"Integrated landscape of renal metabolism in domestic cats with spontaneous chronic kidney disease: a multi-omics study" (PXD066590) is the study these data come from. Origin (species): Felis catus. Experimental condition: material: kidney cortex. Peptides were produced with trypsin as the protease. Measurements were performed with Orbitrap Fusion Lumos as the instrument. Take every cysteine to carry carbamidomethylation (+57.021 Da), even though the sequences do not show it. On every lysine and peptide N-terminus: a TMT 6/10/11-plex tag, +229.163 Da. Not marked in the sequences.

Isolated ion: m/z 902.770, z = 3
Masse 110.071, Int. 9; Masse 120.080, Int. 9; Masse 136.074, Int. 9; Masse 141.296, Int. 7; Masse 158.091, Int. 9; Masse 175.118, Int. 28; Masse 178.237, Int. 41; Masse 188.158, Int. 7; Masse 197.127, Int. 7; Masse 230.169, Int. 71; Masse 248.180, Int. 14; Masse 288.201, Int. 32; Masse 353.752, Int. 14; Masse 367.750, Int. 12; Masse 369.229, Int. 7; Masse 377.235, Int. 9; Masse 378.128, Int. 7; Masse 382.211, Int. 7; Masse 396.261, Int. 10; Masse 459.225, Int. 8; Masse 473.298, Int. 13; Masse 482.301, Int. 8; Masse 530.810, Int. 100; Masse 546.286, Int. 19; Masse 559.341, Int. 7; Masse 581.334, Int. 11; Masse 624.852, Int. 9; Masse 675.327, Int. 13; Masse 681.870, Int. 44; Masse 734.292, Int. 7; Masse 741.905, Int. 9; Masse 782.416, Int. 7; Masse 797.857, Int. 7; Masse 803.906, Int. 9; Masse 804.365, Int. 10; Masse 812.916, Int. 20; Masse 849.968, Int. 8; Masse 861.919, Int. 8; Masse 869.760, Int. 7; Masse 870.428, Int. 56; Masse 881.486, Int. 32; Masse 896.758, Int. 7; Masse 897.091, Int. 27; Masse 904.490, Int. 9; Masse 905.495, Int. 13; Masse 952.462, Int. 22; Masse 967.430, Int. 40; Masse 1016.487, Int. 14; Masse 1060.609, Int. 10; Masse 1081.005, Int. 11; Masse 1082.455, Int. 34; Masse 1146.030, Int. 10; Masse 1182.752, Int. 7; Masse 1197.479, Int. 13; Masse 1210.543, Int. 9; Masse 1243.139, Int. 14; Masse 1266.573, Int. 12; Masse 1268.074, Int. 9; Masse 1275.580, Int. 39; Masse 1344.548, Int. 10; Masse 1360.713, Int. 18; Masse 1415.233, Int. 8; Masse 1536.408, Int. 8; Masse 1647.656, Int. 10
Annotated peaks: 175.118 y(1), 288.201 y(2), 546.286 y(4), 675.327 y(5), 804.365 y(6), 967.430 y(7), 1082.455 y(8), 1197.479 y(9), 1344.548 y(10), 377.235 b(1), 367.750 b(2) 2+, 396.261 b(3) 2+, 473.298 b(5) 2+, 1060.609 b(6), 530.810 b(6) 2+, 581.334 b(7) 2+, 624.852 b(8) 2+, 681.870 b(9) 2+, 812.916 b(11) 2+, 870.428 b(12) 2+, 1016.487 b(14) 2+, 1081.005 b(15) 2+, 1266.573 b(18) 2+, 158.091 y(1)-NH3, 803.906 b(11)-H2O 2+, 861.919 b(12)-NH3 2+, 896.758 precursor-H2O 3+, 897.091 precursor-NH3 3+, 378.128 FDD internal, 120.080 imm. F, 136.074 imm. Y, 230.169 intact tag
Suggested sequence: FKGPGDTSNFDDYEEEEIR
Confidence in the match: 0.99
Modified residues: only the fixed ones | Formula: C113[13C]8H178N26[15N]2O42 | Protein: cAMP-dependent protein kinase catalytic subunit alpha (PRKACA, A0ABI8AT58) | Organism: Felis catus | Residues the ladder does not order: P4-G5